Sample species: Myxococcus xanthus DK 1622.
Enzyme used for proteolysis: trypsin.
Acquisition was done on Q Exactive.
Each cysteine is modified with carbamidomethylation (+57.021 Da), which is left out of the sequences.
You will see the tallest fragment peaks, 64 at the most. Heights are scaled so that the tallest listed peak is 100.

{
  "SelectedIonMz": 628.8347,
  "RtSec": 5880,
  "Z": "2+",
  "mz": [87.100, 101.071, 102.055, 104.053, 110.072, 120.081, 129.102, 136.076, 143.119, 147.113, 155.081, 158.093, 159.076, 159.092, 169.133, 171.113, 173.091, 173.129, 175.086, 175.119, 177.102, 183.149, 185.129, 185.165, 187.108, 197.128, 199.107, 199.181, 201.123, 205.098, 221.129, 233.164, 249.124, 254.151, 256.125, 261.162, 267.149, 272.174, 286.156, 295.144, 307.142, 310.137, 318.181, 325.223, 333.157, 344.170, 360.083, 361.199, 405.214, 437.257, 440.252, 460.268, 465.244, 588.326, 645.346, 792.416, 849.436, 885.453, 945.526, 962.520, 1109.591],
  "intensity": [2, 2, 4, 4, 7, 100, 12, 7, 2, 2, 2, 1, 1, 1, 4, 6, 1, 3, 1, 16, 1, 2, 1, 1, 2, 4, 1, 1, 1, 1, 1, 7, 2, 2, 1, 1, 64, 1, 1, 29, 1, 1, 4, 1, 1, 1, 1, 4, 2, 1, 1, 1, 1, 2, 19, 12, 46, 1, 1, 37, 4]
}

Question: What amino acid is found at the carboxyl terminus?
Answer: Arginine, written R.

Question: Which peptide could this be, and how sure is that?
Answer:
- FFLGFGQVWR, 99%

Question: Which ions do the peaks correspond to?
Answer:
| m/z | ion |
|---|---|
| 101.071 | Q immonium |
| 120.081 | F immonium |
| 143.119 | int LG-CO |
| 158.093 | y1-NH3 |
| 159.092 | W immonium |
| 171.113 | int LG |
| 175.119 | y1 |
| 177.102 | int GF-CO |
| 205.098 | int GF |
| 233.164 | int FL-CO |
| 261.162 | int FL |
| 267.149 | a2 |
| 286.156 | int VW |
| 295.144 | b2 |
| 318.181 | int FLG |
| 333.157 | int FGQ |
| 344.170 | y2-NH3 |
| 361.199 | y2 |
| 460.268 | y3 |
| 588.326 | y4 |
| 645.346 | y5 |
| 792.416 | y6 |
| 849.436 | y7 |
| 962.520 | y8 |
| 1109.591 | y9 |